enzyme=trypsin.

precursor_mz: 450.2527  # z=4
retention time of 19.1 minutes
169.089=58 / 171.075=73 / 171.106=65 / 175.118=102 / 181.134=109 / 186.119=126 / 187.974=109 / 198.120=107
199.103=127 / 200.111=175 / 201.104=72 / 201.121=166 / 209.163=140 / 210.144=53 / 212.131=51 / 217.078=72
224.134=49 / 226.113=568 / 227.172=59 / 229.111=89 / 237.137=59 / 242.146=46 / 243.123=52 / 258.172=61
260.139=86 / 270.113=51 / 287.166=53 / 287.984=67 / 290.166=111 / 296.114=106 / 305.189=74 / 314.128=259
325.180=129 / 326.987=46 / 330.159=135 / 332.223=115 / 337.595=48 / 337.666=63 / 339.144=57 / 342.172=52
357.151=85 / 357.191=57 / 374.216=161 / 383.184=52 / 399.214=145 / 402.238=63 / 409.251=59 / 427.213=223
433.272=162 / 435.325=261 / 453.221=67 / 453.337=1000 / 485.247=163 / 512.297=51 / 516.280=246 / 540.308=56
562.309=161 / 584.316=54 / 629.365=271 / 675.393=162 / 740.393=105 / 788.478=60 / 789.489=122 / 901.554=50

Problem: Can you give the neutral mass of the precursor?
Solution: M = (m/z − 1.00728) × 4 = 1796.982 Da.

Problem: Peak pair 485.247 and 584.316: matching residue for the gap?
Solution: Subtraction gives 99.069, which matches the residue mass of valine (V) (99.068).

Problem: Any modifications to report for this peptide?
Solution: No, nothing to report.

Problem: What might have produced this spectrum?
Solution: KMPQVPTDLLLETGKK (confident, 99%)

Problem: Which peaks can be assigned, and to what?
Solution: [(243.12, "b(4)++"), (260.14, "b(2)"), (332.22, "y(3)"), (357.19, "b(3)"), (433.27, "y(4)"), (485.25, "b(4)"), (562.31, "y(5)"), (584.32, "b(5)"), (675.39, "y(6)"), (788.48, "y(7)"), (901.55, "y(8)")]

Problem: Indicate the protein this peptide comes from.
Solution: Albumin (ALB, P19121), residues 442 to 457.

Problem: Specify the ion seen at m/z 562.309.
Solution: m/z 562.309 = y(5); the last 5 residues (ETGKK), charge 1+.

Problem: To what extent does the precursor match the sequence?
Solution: Taking 450.2590 as the calculated m/z, the error equals -14.1 ppm.